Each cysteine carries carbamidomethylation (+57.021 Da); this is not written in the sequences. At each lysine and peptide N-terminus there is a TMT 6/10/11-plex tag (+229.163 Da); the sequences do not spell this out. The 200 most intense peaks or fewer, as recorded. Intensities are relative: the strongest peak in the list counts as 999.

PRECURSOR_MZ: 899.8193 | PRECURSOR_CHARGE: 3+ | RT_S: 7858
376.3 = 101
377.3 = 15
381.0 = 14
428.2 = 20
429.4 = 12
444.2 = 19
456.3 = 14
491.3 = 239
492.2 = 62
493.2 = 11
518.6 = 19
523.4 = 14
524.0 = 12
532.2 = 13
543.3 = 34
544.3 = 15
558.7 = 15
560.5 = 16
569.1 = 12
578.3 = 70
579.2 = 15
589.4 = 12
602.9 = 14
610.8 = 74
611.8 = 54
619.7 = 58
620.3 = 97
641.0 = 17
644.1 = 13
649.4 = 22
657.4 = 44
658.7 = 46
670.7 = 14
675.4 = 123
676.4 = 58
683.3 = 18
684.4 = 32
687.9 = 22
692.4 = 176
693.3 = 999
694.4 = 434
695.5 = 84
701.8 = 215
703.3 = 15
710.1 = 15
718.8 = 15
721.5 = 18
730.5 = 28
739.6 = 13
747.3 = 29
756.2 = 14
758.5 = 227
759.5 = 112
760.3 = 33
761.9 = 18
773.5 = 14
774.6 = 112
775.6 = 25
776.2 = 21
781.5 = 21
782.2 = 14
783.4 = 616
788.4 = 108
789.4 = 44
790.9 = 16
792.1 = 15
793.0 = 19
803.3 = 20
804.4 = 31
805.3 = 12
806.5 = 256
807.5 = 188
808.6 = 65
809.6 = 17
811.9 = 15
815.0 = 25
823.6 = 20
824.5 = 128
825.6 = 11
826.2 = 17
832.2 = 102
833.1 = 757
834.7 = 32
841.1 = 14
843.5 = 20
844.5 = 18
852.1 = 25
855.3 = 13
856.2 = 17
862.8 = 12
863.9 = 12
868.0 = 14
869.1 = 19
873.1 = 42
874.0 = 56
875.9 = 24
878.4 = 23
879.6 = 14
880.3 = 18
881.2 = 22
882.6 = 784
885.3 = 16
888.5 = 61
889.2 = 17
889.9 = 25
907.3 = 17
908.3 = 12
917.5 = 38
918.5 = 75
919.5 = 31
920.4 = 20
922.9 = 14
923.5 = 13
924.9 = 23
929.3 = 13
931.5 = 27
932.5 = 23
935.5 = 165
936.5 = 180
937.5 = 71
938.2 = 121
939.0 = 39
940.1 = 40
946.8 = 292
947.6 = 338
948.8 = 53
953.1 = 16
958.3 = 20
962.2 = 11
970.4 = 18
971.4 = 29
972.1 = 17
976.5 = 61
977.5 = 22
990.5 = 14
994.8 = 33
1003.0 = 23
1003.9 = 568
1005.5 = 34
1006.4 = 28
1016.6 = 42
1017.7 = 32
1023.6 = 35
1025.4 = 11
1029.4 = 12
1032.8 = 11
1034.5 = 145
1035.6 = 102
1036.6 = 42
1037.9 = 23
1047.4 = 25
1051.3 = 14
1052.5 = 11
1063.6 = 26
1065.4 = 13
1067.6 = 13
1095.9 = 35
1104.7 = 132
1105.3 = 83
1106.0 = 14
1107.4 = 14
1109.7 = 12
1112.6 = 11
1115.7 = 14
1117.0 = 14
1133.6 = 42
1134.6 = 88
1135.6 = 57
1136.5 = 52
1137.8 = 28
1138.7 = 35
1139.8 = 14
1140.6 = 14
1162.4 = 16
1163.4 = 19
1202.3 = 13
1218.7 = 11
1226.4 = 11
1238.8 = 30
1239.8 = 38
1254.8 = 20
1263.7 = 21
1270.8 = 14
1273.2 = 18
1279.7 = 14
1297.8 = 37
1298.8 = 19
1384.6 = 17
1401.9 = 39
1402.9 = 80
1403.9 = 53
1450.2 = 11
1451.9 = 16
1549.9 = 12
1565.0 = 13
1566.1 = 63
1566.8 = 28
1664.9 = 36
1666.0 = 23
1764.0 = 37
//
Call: LTVNTPPANTYYVVELN[+0.9840]SDK
Posterior probability: 95%
PTMs: deamidation on N17; Calculated monoisotopic mass: 2696.4315 Da; Share of listed intensity explained: 37%; Backbone bonds with an ion: 14 of 19; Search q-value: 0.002; Taxon: Paratrimastix pyriformis; Observed mass: 2696.436 Da; Stretches of unproven order: L1-V3, P6-A8, N9-T10
Ions assigned: 376.3 y1, 377.3 y1 isotope, 491.3 y2, 492.2 y2 isotope, 543.3 b3, 544.3 b3 isotope, 578.3 y3, 579.2 y3 isotope, 620.3 b10^2, 657.4 b4, 675.4 y4-18, 676.4 y4-18 isotope, 692.4 b11-18^2, 693.3 y4, 694.4 y4 isotope, 701.8 b11^2, 758.5 b5, 759.5 b5 isotope, 788.4 y5-18, 806.5 y5, 832.2 b13^2, 917.5 y6-18, 918.5 y6-17, 919.5 y6-17 isotope, 935.5 y6, 946.8 b15^2, 1003.0 b16^2, 1016.6 y7-18, 1017.7 y7-18 isotope, 1023.6 b8, 1034.5 y7, 1035.6 y7 isotope, 1133.6 y8, 1401.9 b11

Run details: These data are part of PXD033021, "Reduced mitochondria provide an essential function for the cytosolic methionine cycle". Organism(s): Paratrimastix pyriformis. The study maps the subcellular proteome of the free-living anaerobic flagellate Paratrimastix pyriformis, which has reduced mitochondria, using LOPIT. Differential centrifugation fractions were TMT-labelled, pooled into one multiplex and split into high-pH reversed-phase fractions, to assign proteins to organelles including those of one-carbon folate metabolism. Enzymatic digestion was performed using trypsin. Fragmentation by CID; spectra measured on Orbitrap Fusion. Fragments were measured at unit resolution, so match them within 0.5 m/z.